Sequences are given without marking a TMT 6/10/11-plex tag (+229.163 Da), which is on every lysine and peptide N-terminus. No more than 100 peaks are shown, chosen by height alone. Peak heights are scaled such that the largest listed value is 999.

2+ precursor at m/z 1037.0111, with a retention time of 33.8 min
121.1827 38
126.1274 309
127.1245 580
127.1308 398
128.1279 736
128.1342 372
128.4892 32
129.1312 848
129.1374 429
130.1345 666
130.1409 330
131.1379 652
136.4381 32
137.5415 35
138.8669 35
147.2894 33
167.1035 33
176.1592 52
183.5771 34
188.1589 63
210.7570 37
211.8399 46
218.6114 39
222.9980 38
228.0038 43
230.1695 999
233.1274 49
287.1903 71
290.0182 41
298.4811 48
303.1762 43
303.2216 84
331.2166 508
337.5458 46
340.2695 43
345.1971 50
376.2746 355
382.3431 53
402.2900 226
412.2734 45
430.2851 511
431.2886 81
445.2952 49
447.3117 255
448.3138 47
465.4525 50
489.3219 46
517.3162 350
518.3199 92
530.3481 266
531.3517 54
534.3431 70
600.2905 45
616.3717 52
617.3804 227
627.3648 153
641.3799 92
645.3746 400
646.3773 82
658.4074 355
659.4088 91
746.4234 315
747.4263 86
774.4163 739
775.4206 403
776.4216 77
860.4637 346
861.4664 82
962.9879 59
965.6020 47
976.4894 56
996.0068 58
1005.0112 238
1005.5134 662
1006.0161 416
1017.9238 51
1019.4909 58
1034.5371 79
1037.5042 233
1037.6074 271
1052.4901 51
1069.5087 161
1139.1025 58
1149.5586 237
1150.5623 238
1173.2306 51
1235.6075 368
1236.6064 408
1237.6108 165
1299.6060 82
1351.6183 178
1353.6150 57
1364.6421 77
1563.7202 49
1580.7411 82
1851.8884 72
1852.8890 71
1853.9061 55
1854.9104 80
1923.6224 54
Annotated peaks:
intact tag 230.1695
tag reporter 129.1312
b(5) 774.4163
tag reporter 128.1279
tag reporter 130.1345
tag reporter 131.1379
tag reporter 127.1245
b(2) 430.2851
b(1) 331.2166
tag reporter 129.1374
y(9)-CH4SO isotope 1236.6064
b(5) isotope 775.4206
b(4) 645.3746
tag reporter 127.1308
tag reporter 128.1342
y(9)-CH4SO 1235.6075
y(1) 376.2746
y(4)-CH4SO 658.4074
b(3) 517.3162
y(6)-CH4SO 860.4637
tag reporter 130.1409
a(5) 746.4234
tag reporter 126.1274
y(3)-CH4SO 530.3481
y(2) 447.3117
parent-CH4SO++ 1005.0112
b(8) isotope 1150.5623
b(8) 1149.5586
a(4) 617.3804
a(2) 402.2900
b(10) 1351.6183
y(9)-CH4SO 2nd isotope 1237.6108
b(4)-H2O 627.3648
b(3) isotope 518.3199
y(4)-CH4SO isotope 659.4088
a(5) isotope 747.4263
a(1) 303.2216
y(6)-CH4SO isotope 861.4664
b(4) isotope 646.3773
y(9) 1299.6060
b(2) isotope 431.2886
b(7) 1034.5371
b(5) 2nd isotope 776.4216
y(10)-CH4SO 1364.6421
y(3)-CH4SO isotope 531.3517
y(2) isotope 448.3138
a(3) 489.3219
b(2)-H2O 412.2734
Peptide candidates:
1) TVSQEPYDSDQM(+15.99)AK (almost certain, 99%)
Matched intensity: 78%
Bond coverage: 10 of 13
Observed mass: 2072.008 Da
Residues the ladder does not order: P6-Y7, S9-D10, Q11-M12

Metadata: Sampled organism(s): Drosophila melanogaster. The sample: run type: fraction series; strain: w1118; material: thorax (skeletal muscle), male; mixed conditions: age 1 week and 8 weeks; fraction: 3. Proteins were subjected to digestion with trypsin. Tandem mass spectra were obtained on Orbitrap Fusion by means of HCD fragmentation.